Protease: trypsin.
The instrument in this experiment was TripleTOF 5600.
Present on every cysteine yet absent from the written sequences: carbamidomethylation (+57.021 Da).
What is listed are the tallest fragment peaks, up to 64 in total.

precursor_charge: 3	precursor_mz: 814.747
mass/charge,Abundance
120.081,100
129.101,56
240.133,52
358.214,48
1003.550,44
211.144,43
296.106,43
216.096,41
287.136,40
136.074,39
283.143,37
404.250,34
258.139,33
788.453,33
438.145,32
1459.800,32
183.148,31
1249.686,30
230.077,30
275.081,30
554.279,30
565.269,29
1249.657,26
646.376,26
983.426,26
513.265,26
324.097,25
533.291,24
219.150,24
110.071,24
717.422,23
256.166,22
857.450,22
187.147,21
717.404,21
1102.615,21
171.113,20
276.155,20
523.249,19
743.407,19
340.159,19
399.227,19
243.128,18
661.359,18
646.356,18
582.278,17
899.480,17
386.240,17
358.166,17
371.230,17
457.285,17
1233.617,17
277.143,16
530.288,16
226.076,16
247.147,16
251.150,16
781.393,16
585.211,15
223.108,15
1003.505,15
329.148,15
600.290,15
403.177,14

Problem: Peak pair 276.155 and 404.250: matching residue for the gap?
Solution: Taking the difference yields 128.095, in agreement with lysine (K), residue mass 128.095.

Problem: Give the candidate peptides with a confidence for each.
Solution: {"LGVENCYFPIFVSQAALEKEK": 0.99}

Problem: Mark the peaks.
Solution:
120.081 → imm. F
129.101 → y1-H2O
136.074 → imm. Y
171.113 → b2
256.166 → int(AAL)
276.155 → y2
287.136 → int(SQA)
358.214 → int(FPI)
371.230 → a4
386.240 → y3-H2O
399.227 → b4
404.250 → y3
438.145 → int(NCY)
513.265 → b5
533.291 → y4
585.211 → int(NCYF)
646.376 → y5
717.422 → y6
788.453 → y7
899.480 → y8-NH3
983.426 → b8
1003.550 → y9
1102.615 → y10
1249.686 → y11
1459.800 → y13

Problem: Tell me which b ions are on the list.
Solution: b2, b4, b5 and b8.

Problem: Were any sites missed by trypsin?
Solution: Missed sites: 1, after K19.

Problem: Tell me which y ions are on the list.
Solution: y2, y3, y4, y5, y6, y7, y9, y10, y11 and y13.

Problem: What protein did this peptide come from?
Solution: Bifunctional glutamate/proline--tRNA ligase (Eprs1, Q8CGC7), residues 1071 to 1091.